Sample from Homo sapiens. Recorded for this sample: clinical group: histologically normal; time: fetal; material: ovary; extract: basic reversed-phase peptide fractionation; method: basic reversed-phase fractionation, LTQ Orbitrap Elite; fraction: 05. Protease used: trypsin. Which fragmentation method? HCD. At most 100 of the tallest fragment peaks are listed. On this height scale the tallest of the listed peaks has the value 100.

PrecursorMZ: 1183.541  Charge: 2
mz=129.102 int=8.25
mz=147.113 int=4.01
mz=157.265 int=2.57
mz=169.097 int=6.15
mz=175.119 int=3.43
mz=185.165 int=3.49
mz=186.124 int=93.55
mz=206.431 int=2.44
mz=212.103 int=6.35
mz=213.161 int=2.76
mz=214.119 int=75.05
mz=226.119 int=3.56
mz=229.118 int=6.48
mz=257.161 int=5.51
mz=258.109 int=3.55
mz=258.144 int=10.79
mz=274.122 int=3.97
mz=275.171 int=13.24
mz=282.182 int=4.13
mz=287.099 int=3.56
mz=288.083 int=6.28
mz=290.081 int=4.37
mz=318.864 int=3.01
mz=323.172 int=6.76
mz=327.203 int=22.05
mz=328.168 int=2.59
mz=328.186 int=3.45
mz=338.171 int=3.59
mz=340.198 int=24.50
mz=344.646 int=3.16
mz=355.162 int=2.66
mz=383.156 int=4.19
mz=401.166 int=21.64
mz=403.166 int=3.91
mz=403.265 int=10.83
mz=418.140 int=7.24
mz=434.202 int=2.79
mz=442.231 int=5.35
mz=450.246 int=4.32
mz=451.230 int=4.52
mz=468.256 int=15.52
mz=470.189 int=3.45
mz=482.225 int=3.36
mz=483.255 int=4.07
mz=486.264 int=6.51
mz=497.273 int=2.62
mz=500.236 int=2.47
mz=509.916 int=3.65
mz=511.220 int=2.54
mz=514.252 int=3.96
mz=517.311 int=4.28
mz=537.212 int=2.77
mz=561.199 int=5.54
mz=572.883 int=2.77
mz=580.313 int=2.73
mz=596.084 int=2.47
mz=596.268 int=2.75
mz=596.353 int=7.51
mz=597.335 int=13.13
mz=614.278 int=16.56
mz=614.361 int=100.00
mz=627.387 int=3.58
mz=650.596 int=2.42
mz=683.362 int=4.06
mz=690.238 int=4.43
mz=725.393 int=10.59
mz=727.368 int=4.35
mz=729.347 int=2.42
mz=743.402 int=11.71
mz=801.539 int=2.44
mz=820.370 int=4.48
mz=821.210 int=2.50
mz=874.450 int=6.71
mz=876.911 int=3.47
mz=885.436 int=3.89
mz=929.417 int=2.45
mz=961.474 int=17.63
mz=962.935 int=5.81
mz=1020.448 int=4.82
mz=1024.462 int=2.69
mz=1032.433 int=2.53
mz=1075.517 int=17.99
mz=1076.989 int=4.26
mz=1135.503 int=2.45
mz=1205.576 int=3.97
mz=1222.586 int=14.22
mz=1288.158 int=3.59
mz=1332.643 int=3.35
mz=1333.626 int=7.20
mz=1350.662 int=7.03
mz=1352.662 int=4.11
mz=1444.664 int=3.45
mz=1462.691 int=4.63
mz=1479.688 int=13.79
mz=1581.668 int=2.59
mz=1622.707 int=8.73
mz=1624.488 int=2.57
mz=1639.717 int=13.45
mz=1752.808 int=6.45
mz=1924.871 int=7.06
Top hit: NVIDGDLC(+57.02)EQFNSMEPNKQK 0.99
Modified residues: carbamidomethylation on C8
Bond coverage: 17 of 19
Protein: Splicing factor 3B subunit 3 (SF3B3, Q15393)
Position in protein: 1172-1191
Protein's organism: Homo sapiens
Measured neutral mass: 2365.067 Da
Order taken from the database: N1-V2, G5-D6
Marked peaks: 129.102 is y1-H2O, 147.113 is y1, 185.165 is int. VI-CO, 186.124 is a2, 212.103 is int. PN, 213.161 is int. VI, 214.119 is b2, 229.118 is int. ID, 257.161 is y2-H2O, 258.109 is int. EQ, 258.144 is y2-NH3, 274.122 is int. LC(+57.02), 275.171 is y2, 288.083 is int. DGD, 290.081 is int. C(+57.02)E, 327.203 is b3, 328.186 is int. VID, 340.198 is int. PNK, 401.166 is int. IDGD, 403.166 is int. LC(+57.02)E, 403.265 is y3, 418.140 is int. C(+57.02)EQ, 442.231 is b4, 468.256 is int. PNKQ, 482.225 is b5-NH3, 517.311 is y4, 596.268 is b6-H2O, 597.335 is y5-NH3, 614.278 is b6, 614.361 is y5, 725.393 is y6-H2O, 727.368 is b7, 743.402 is y6, 820.370 is y13++, 874.450 is y7, 876.911 is y14++, 961.474 is y8, 962.935 is y16++, 1020.448 is y17++, 1075.517 is y9, 1076.989 is y18++, 1205.576 is y10-NH3, 1222.586 is y10, 1332.643 is y11-H2O, 1333.626 is y11-NH3, 1350.662 is y11, 1462.691 is y12-NH3, 1479.688 is y12, 1622.707 is y13-NH3, 1639.717 is y13, 1752.808 is y14, 1924.871 is y16